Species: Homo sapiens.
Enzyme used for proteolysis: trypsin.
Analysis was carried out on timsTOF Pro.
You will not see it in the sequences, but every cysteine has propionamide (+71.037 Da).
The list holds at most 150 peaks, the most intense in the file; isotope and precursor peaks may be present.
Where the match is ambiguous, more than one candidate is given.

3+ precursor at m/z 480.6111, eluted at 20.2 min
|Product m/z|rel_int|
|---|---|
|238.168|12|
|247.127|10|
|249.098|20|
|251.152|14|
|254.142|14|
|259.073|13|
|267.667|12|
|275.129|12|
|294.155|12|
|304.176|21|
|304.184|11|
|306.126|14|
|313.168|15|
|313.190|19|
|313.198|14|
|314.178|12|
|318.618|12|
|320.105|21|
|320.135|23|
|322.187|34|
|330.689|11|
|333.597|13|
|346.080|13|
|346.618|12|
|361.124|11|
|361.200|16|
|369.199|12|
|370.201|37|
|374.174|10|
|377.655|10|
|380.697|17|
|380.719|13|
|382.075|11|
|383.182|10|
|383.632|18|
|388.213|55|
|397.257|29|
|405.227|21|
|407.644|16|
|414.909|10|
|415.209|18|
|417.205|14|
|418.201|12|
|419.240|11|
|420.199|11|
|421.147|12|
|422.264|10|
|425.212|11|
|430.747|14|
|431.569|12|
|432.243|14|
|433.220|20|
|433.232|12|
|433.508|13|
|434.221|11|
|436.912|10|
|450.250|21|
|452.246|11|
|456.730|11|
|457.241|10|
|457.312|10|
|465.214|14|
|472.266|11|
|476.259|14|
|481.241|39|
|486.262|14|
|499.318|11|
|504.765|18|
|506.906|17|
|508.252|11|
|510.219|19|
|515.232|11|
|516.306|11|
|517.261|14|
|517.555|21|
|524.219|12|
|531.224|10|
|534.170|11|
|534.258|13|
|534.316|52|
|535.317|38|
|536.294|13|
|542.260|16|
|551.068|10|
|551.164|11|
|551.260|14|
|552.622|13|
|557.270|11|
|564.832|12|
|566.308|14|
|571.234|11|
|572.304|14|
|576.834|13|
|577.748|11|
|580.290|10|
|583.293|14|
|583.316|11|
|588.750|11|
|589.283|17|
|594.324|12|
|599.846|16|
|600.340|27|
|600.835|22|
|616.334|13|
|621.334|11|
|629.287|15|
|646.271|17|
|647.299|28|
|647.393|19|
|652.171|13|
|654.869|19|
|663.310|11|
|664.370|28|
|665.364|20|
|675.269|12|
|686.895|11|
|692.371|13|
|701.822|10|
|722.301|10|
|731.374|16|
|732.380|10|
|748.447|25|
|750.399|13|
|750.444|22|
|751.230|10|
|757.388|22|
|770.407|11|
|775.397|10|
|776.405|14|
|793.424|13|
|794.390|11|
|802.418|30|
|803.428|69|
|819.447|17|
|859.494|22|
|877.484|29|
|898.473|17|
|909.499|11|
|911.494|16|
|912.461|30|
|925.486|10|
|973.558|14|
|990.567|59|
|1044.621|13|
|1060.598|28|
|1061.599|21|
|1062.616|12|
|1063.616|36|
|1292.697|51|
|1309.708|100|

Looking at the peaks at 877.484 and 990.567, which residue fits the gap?
Observed difference: 113.083. Matching residue: leucine or isoleucine (L/I). Residue mass: 113.084.

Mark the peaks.
y(3): 397.257
y(4): 534.316
y(4)++: 267.667
y(5): 647.393
y(6): 748.447
y(7): 877.484
y(8): 990.567
y(10)++: 599.846
b(4): 450.250
b(6): 692.371
b(7): 793.424
y(4)-H2O: 516.306
y(7)-H2O: 859.494
y(8)-NH3: 973.558
y(11)-NH3: 1309.708
y(11)-H2O++: 654.869
b(3)-H2O: 361.200
b(4)-H2O: 432.243
b(4)-NH3: 433.220
b(7)-H2O: 775.397
b(7)-NH3: 776.405
b(7)-H2O++: 388.213
int. HAL: 322.187
int. ETIH: 481.241
b(4)-NH3 13C: 434.221
y(4) 13C: 535.317

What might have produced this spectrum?
- IQHALETIHHLK: 99%

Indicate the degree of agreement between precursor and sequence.
Error in ppm: +4.8 (calculated m/z 480.6088).

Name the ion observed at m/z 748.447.
The ion y(6) gives the peak at m/z 748.447; it corresponds to the last 6 residues (TIHHLK), charge 1+.

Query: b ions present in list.
b4, b6 and b7.